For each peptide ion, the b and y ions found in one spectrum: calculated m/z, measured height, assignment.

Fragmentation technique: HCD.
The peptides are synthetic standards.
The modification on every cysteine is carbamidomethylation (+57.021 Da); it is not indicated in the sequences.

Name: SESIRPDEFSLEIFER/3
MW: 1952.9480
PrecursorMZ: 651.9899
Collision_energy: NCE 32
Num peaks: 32
175.119 24 y_1+
217.082 32 b_2+
226.119 4 y_3++
304.114 4 b_3+
304.162 10 y_2+
403.724 1 y_6++
451.230 46 y_3+
457.714 5 b_8++
531.249 6 b_9++
564.314 74 y_4+
573.299 10 b_5+
574.765 8 b_10++
631.307 2 b_11++
670.352 3 b_6+
691.335 1 y_11++
693.357 91 y_5+
695.828 2 b_12++
769.386 8 y_12++
785.379 14 b_7+
806.441 35 y_6+
825.928 9 y_13++
869.444 100 y_14++
893.473 35 y_7+
914.421 50 b_8+
933.965 4 y_15++
1040.541 6 y_8+
1061.490 17 b_9+
1148.522 25 b_10+
1169.584 4 y_9+
1261.606 5 b_11+
1381.663 5 y_11+
1390.649 7 b_12+

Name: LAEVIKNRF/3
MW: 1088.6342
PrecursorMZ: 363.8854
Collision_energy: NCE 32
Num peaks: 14
166.086 6 y_1+
185.128 6 b_2+
282.666 5 y_4++
314.171 4 b_3+
322.187 5 y_2+
339.208 12 y_5++
388.742 13 y_6++
436.230 37 y_3+
453.264 8 y_7++
488.782 15 y_8++
564.325 100 y_4+
677.409 86 y_5+
776.478 42 y_6+
905.520 4 y_7+

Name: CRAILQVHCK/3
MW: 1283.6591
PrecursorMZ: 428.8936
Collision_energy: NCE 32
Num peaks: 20
147.113 3 y_1+
194.592 3 b_3++
222.605 8 y_3++
251.134 2 b_4++
272.139 3 y_4++
307.143 44 y_2+
307.676 3 b_5++
317.139 8 b_2+
371.705 1 b_6++
388.176 37 b_3+
392.710 1 y_6++
444.202 43 y_3+
489.769 1 b_8++
501.260 100 b_4+
543.271 23 y_4+
614.344 42 b_5+
671.329 11 y_5+
742.403 21 b_6+
784.413 4 y_6+
841.471 5 b_7+

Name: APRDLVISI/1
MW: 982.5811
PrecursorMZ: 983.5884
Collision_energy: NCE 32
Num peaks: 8
325.198 47 b_3+
440.225 100 b_4+
553.309 21 b_5+
652.378 53 b_6+
765.462 63 b_7+
815.499 37 y_7+
852.494 53 b_8+
912.551 21 y_8+

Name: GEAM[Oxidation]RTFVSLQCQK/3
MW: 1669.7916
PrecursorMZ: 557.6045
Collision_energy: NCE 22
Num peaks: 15
187.071 22 b_2+
382.192 22 y_6++
405.184 33 b_7++
431.726 22 y_7++
435.202 11 y_3+
454.718 44 b_8++
498.234 22 b_9++
563.261 44 y_4+
676.345 22 y_5+
707.352 11 y_11++
742.871 67 y_12++
763.377 100 y_6+
809.361 22 b_7+
862.445 22 y_7+
908.429 11 b_8+

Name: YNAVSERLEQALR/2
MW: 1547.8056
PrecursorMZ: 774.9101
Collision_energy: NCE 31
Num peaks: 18
175.119 93 y_1+
278.114 38 b_2+
288.203 4 y_2+
349.151 50 b_3+
359.240 3 y_3+
443.267 37 y_7++
448.219 3 b_4+
487.299 32 y_4+
551.304 6 y_9++
616.341 4 y_5+
631.312 6 b_11++
636.357 100 y_11++
729.425 22 y_6+
820.395 6 b_7+
1062.521 35 b_9+
1190.580 5 b_10+
1261.617 12 b_11+
1374.701 43 b_12+

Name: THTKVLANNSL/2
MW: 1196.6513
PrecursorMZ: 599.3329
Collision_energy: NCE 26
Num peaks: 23
132.102 3 y_1+
219.134 31 y_2+
239.114 100 b_2+
333.177 14 y_3+
340.162 15 b_3+
376.227 2 b_7++
433.248 10 b_8++
447.220 11 y_4+
468.257 17 b_4+
490.270 40 b_9++
518.257 18 y_5+
533.786 80 b_10++
548.809 22 y_10++
567.325 24 b_5+
631.341 10 y_6+
680.409 45 b_6+
730.409 4 y_7+
751.446 32 b_7+
858.504 15 y_8+
865.489 27 b_8+
959.552 76 y_9+
979.532 20 b_9+
1066.564 4 b_10+

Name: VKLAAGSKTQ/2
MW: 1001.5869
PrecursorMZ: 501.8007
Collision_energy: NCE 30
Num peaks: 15
147.076 35 y_1+
228.171 57 b_2+
248.124 10 y_2+
341.255 22 b_3+
376.219 10 y_3+
412.292 7 b_4+
428.766 3 b_9++
452.267 47 y_9++
463.251 8 y_4+
483.329 6 b_5+
520.273 34 y_5+
591.310 51 y_6+
662.347 75 y_7+
755.477 4 b_8+
775.431 100 y_8+

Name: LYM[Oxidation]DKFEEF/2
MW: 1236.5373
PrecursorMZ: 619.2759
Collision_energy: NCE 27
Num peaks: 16
166.086 63 y_1+
277.155 35 b_2+
295.129 9 y_2+
424.190 8 b_3+
472.215 7 b_7++
481.202 3 y_7++
536.736 19 b_8++
539.217 6 b_4+
562.734 26 y_8++
571.240 3 y_4+
699.335 7 y_5+
814.362 35 y_6+
943.423 40 b_7+
961.397 100 y_7+
1072.466 31 b_8+
1124.460 24 y_8+

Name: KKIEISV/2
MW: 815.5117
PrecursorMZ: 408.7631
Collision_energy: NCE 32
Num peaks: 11
118.086 67 y_1+
205.118 100 y_2+
257.197 16 b_2+
306.708 2 b_5++
318.202 2 y_3+
350.224 4 b_6++
370.281 16 b_3+
499.324 24 b_4+
612.408 28 b_5+
688.424 6 y_6+
699.440 19 b_6+

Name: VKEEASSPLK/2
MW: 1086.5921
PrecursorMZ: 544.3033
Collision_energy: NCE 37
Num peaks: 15
147.113 34 y_1+
228.171 21 b_2+
260.197 10 y_2+
357.213 9 b_3+
357.250 80 y_3+
444.282 21 y_4+
486.256 15 b_4+
494.769 53 y_9++
531.314 16 y_5+
557.293 2 b_5+
602.351 27 y_6+
731.393 38 y_7+
860.436 100 y_8+
941.494 1 b_9+
988.531 8 y_9+

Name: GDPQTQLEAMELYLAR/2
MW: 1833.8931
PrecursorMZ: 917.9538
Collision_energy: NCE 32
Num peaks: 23
173.056 1 b_2+
175.119 22 y_1+
246.156 18 y_2+
270.108 4 b_3+
359.240 24 y_3+
398.167 12 b_4+
499.215 29 b_5+
522.303 26 y_4+
627.273 14 b_6+
635.388 28 y_5+
740.357 14 b_7+
764.430 29 y_6+
783.403 1 y_13++
831.930 41 y_14++
869.400 4 b_8+
895.471 38 y_7+
940.437 4 b_9+
966.508 80 y_8+
1095.550 100 y_9+
1208.634 88 y_10+
1336.693 51 y_11+
1437.741 70 y_12+
1565.799 5 y_13+

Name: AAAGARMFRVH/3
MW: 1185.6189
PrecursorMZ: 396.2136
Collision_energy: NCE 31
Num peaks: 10
143.081 20 b_2+
156.077 38 y_1+
255.145 2 y_2+
411.246 2 y_3+
423.232 2 y_6++
458.750 2 y_7++
487.261 26 y_8++
522.780 100 y_9++
558.298 55 y_10++
689.355 4 y_5+